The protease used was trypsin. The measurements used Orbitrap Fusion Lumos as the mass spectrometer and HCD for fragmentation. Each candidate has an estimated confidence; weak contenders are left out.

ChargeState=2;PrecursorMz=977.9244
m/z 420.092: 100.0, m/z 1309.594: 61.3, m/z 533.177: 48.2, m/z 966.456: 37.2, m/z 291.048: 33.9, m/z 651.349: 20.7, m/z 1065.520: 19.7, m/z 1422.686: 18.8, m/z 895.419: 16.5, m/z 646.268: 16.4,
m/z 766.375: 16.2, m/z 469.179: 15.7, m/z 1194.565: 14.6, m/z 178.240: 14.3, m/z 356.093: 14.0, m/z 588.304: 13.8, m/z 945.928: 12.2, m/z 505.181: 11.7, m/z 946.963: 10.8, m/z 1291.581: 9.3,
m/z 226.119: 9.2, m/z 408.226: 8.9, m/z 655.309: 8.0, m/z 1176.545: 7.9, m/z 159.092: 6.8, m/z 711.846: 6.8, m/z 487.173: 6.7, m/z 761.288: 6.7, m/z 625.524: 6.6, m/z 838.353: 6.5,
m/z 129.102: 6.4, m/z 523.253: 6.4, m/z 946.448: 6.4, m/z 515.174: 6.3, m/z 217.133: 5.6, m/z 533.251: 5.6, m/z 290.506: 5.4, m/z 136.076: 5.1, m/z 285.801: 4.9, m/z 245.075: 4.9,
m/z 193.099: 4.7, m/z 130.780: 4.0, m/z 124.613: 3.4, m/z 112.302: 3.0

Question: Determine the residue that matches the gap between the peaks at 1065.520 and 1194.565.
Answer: gap=129.045; residue=glutamate (E); residue mass=129.043

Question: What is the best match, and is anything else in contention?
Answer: C[+39.9949]M[+15.9949]ELIDEVAEDKDNFK
Est. probability: 90%

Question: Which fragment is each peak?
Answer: 129.102: y1-H2O+, 291.048: b2+, 356.093: b3-CH4SO+, 408.226: y3+, 420.092: b3+, 469.179: b4-CH4SO+, 505.181: a4+, 523.253: y4+, 533.177: b4+, 651.349: y5+, 711.846: y12++, 761.288: b6+, 766.375: y6+, 895.419: y7+, 945.928: precursor-CH4SO++, 966.456: y8+, 1065.520: y9+, 1194.565: y10+, 1291.581: y11-H2O+, 1309.594: y11+, 1422.686: y12+

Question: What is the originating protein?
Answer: Heat shock protein 90 (hsp-90, Q18688), residues 391 to 406.